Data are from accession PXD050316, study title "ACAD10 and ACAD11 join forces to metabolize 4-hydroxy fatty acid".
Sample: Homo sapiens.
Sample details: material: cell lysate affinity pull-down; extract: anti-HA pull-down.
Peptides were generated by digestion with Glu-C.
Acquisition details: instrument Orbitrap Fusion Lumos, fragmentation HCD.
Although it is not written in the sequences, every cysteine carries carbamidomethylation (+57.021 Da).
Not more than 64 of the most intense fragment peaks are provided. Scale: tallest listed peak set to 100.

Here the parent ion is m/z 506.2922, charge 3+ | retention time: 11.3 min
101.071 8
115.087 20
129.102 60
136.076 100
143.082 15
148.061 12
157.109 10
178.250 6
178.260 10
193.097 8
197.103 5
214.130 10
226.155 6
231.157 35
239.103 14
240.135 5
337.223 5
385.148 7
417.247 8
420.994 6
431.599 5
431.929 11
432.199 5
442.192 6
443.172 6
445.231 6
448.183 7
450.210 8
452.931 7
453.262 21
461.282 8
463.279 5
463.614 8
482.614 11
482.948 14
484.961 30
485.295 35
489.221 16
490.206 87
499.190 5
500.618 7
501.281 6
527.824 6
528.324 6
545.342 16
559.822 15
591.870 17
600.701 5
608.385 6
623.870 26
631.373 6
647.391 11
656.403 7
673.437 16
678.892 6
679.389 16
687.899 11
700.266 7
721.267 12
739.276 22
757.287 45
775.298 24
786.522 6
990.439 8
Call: AAQKNM(ox)ALKKIRE, 99%
Mods: oxidation on M6
Mass error: -0.5 ppm
Bonds covered: 9 of 12
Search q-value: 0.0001
Measured neutral mass: 1515.855 Da
Peak annotations: 101.071 [Q immonium] | 115.087 [a2] | 143.082 [b2] | 148.061 [y1] | 337.223 [y5++] | 417.247 [y3] | 482.614 [y12+++] | 482.948 [y12+++ 13C] | 484.961 [parent-CH4SO+++] | 485.295 [parent-CH4SO+++ 13C] | 500.618 [parent-NH3+++] | 527.824 [y9-CH4SO++] | 528.324 [y9-CH4SO++ 13C] | 545.342 [y4] | 559.822 [y9++] | 591.870 [y10-CH4SO++] | 623.870 [y10++] | 673.437 [y5] | 678.892 [y11-H2O++] | 679.389 [y11-NH3++] | 687.899 [y11++] | 786.522 [y6]